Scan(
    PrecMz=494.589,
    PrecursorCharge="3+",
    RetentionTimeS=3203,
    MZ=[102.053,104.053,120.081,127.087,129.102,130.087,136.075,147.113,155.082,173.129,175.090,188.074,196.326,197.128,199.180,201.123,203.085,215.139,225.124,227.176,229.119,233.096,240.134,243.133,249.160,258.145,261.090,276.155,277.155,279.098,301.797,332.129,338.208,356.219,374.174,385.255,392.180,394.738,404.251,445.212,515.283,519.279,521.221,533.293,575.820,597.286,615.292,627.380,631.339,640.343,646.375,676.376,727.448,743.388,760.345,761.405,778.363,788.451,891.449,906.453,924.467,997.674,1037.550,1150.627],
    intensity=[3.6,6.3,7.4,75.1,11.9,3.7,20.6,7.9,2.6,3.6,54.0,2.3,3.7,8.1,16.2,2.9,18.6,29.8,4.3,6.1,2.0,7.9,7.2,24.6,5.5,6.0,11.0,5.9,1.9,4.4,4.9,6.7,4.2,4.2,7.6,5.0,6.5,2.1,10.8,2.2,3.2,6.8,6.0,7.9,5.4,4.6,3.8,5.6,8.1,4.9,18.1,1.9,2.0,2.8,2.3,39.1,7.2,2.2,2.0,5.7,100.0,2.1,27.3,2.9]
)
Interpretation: AMELIYDLEKEK
Certainty: 0.99
Modifications: none
Molecular formula: C66H108N14O22S
Calculated monoisotopic mass: 1480.7483 Da
Backbone bonds with an ion: 10 of 11
Source protein: Anthranilate synthase (SMACR_08688, A0A8S8ZG58)
Location: 447-458
Labelled peaks: 924.467: y7 | 175.090: a2 | 761.405: y6 | 215.139: int(EL-CO) | 1037.550: y8 | 243.133: int(EL) | 136.075: imm(Y) | 203.085: b2 | 646.375: y5 | 199.180: int(LI-CO) | 129.102: y1-H2O | 261.090: int(ME) | 404.251: y3 | 631.339: y10-H2O++ | 233.096: int(ME-CO) | 533.293: y4 | 147.113: y1 | 374.174: int(MEL) | 519.279: y8++ | 332.129: b3 | 392.180: int(IYD) | 104.053: imm(M) | 227.176: int(LI) | 258.145: y2-H2O | 521.221: int(YDLE) | 276.155: y2 | 906.453: y7-H2O | 249.160: int(IY-CO) | 575.820: y9++ | 640.343: y10++ | 279.098: int(YD) | 225.124: int(EL-H2O) | 338.208: int(ELI-H2O) | 356.219: int(ELI) | 130.087: y1-NH3 | 515.283: y4-H2O | 201.123: int(DL-CO) | 1150.627: y9 | 743.388: y6-H2O | 445.212: b4 | 229.119: int(DL) | 277.155: int(IY)

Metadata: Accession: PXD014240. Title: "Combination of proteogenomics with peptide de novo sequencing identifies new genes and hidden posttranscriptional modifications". The sample was sourced from Sordaria macrospora. Sample details: strain: R19027 (wild type); genotype: wild type; genome: PRJNA391581; material: mycelium; time: 7 days; medium: BMM liquid medium; method: trypsin digestion, pH 8. Proteins were digested with trypsin.